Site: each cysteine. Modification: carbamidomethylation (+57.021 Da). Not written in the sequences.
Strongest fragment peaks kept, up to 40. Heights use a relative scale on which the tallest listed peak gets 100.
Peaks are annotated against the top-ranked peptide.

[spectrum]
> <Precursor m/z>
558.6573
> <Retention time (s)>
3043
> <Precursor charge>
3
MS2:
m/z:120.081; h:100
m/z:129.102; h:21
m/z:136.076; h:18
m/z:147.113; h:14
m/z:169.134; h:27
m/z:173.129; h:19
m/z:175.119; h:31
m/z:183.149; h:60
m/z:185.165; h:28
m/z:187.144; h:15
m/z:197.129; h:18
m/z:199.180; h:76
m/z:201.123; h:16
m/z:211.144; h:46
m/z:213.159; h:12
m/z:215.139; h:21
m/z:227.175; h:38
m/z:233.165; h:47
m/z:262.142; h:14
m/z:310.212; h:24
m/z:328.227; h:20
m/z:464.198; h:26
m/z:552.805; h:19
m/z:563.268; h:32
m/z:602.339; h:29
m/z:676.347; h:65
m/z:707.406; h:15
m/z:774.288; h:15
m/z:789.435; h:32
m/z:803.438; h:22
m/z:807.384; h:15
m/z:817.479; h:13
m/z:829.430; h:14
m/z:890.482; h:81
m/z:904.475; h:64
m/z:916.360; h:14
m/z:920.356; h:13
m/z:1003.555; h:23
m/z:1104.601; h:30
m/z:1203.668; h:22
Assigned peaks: 175.119 y1 +R; 803.438 y7; 1104.601 y10 +SIT; 552.805 y10²⁺; 1203.668 y11 +V; 602.339 y11²⁺; 707.406 y13²⁺ +PI; 233.165 a2; 310.212 int. PIV; 120.081 F immonium
ID: FIPIVSITGENVTKR, probability 90%
Molecular formula: C76H128N20O22 | Precursor mass error: -0.7 ppm | Matched intensity: 28% | Backbone bonds with an ion: 5 of 14 | Neutral mass: 1672.950 Da | Residues the ladder does not order: F1-I2, P3-I4, S6-T8, G9-K14

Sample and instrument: Peptides were generated by digestion with trypsin. Spectra from Orbitrap Exploris 480, fragmentation method HCD.